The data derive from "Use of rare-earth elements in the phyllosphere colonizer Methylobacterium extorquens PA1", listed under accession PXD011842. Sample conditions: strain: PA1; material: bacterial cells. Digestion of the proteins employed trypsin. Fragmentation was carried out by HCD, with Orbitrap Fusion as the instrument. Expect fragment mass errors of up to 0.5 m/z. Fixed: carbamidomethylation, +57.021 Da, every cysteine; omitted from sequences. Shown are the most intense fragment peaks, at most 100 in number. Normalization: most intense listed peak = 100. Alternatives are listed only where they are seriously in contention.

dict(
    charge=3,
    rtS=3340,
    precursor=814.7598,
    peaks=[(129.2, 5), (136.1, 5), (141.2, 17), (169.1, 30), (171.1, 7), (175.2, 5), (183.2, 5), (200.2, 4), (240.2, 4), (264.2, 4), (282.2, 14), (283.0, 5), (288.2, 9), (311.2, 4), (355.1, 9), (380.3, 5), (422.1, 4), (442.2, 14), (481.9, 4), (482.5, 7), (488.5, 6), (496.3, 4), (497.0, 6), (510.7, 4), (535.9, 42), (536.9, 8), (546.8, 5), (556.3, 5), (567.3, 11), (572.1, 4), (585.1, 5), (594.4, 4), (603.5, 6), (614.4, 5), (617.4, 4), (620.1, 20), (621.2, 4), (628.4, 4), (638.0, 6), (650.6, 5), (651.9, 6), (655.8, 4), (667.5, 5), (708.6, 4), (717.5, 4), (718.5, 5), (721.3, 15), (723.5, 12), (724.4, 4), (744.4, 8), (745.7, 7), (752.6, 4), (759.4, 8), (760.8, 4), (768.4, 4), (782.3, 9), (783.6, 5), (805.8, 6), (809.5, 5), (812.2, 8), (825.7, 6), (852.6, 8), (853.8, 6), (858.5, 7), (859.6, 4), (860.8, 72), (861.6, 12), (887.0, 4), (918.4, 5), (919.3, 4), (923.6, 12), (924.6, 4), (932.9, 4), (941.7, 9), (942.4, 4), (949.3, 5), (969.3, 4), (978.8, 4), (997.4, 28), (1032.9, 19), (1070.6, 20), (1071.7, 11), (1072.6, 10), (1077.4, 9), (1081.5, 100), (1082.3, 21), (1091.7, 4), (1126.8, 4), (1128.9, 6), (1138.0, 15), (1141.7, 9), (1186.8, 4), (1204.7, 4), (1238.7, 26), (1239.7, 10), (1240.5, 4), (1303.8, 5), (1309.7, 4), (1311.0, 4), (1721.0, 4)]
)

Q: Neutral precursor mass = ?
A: 2441.258 Da; that is (m/z − 1.00728) times 3.

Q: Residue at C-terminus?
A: R, arginine.

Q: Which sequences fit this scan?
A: APLPAGTDPGKGAAPAPDLQEAELR, firm

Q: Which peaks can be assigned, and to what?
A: y1 (175.2), y2 (288.2), y4 (488.5), y5 (617.4), y7 (858.5), y9 (1070.6), y10 (1141.7), y11 (1238.7), y11++ (620.1), y12 (1309.7), y15++ (783.6), y16++ (812.2), y17++ (860.8), y20++ (997.4), y21++ (1032.9), y22++ (1081.5), y22+++ (721.3), y23++ (1138.0), b2 (169.1), b3 (282.2), b8 (723.5), b13++ (567.3), b14 (1204.7), b3-H2O (264.2), a2 (141.2), y9++ or y16-H2O+++ (535.9), b8 isotope (724.4), y7 isotope (859.6), y9 isotope (1071.7), y11 isotope (1239.7)

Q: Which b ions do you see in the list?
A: b2, b3, b8, b13 and b14.

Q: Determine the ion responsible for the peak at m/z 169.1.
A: What appears at m/z 169.1 is b2, namely the first 2 residues (AP), charge 1+.

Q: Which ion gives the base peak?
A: m/z 1081.5 corresponds to y22++, i.e. the last 22 residues (PAGTDPGKGAAPAPDLQEAELR), charge 2+.

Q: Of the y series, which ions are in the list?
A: y1, y2, y4, y5, y7, y9, y10, y11, y12, y15, y16, y17, y20, y21, y22 and y23.